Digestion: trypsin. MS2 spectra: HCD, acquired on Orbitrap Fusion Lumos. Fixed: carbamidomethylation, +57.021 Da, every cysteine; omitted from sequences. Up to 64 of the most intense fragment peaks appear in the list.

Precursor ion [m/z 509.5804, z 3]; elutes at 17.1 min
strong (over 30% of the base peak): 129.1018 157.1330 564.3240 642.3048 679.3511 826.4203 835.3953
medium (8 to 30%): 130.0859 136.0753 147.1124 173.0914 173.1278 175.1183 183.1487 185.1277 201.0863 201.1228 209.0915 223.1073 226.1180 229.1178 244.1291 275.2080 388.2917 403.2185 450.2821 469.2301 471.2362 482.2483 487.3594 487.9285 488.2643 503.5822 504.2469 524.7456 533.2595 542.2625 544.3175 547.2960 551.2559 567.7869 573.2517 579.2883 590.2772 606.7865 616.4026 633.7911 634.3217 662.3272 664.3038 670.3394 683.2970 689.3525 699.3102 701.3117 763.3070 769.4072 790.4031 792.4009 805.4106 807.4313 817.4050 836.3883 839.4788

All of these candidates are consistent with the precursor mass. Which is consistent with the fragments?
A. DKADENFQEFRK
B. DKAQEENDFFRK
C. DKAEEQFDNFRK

C fits best.

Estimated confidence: 99%
Identified fragments:
mz,ion
129.1018,y_1-H2O
130.0859,y_1-NH3
147.1124,y_1
226.1180,b_2-H2O
244.1291,b_2
450.2821,y_3
469.2301,y_7-NH3(2+)
471.2362,y_11(3+)
533.2595,y_8-H2O(2+)
542.2625,y_8(2+)
547.2960,y_4-NH3
564.3240,y_4
573.2517,b_5
606.7865,y_9(2+)
633.7911,y_10-NH3(2+)
642.3048,y_10(2+)
662.3272,y_5-NH3
679.3511,y_5
683.2970,b_6-H2O
701.3117,b_6
826.4203,y_6